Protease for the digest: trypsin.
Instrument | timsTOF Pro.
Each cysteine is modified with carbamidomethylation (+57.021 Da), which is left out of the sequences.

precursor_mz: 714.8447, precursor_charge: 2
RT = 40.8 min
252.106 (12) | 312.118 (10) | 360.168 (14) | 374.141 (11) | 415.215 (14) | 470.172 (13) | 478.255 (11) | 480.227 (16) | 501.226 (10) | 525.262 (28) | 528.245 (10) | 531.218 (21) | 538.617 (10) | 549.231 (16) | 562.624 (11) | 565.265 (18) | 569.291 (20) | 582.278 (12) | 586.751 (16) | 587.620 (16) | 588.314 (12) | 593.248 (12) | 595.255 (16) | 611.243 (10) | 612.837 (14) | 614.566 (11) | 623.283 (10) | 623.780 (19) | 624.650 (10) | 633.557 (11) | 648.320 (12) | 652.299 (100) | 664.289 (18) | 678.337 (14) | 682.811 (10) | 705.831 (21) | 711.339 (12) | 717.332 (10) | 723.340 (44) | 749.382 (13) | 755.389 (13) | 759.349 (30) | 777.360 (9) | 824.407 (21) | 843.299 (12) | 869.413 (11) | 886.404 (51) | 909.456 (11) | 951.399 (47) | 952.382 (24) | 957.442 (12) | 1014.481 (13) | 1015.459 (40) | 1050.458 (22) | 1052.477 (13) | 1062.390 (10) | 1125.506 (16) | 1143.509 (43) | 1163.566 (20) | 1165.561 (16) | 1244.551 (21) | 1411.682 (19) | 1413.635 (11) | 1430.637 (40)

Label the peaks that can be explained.
415.22: b4; 525.26: b6-H2O; 705.83: prec-H2O^2; 723.34: y6; 886.40: y7; 957.44: y8; 1143.51: y10; 1244.55: y11

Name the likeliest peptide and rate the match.
IATEGAYAPFNM[Oxidation]K - 99%

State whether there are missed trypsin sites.
None were missed.